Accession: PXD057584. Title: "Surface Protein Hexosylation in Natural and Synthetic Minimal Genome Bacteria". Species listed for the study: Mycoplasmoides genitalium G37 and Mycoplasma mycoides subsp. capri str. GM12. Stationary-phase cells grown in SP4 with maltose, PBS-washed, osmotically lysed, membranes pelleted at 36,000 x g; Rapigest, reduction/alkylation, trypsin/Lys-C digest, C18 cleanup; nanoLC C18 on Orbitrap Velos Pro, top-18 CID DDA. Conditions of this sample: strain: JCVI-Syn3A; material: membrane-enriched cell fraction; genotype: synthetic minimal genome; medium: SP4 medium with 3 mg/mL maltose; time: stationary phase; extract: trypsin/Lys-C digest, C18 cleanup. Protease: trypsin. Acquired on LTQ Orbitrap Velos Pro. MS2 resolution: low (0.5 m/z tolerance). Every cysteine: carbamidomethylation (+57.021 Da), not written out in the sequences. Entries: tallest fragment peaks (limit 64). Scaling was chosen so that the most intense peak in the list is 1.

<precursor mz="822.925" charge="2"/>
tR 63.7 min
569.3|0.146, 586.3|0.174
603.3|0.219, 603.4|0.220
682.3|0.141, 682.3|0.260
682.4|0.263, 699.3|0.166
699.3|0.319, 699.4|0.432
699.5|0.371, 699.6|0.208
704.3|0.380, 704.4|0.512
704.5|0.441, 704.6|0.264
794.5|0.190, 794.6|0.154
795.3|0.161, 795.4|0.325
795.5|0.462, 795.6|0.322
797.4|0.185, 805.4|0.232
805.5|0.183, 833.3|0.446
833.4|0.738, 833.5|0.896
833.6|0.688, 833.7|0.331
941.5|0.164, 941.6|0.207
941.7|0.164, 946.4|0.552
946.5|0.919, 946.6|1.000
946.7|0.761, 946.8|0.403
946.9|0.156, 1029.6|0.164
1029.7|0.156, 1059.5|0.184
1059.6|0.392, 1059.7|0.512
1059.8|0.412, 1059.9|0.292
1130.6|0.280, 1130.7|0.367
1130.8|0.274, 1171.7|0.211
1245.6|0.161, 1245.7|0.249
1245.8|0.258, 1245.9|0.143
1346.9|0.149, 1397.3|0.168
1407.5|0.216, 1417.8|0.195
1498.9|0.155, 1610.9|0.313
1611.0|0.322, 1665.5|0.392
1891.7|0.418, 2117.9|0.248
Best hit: INATDALIETNQVDK, 99%
Modified residues: none
Calculated monoisotopic mass: 1643.8366 Da
Cleavages seen: 10 of 14
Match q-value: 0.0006
Source protein: Helix-turn-helix domain, rpiR family protein (TS59_0043, A0AAE2EIS9)
Precursor neutral mass: 1643.835 Da
Ion assignments: 569.3 = b6-NH3 | 586.3 = b6 | 603.4 = y5 | 682.4 = b7-NH3 | 699.4 = b7 | 704.4 = y6 | 794.5 = b8-H2O | 833.5 = y7 | 941.6 = b9 | 946.6 = y8 | 1059.7 = y9 | 1130.7 = y10 | 1245.8 = y11 | 1346.9 = y12 | 1417.8 = y13 | 1498.9 = b14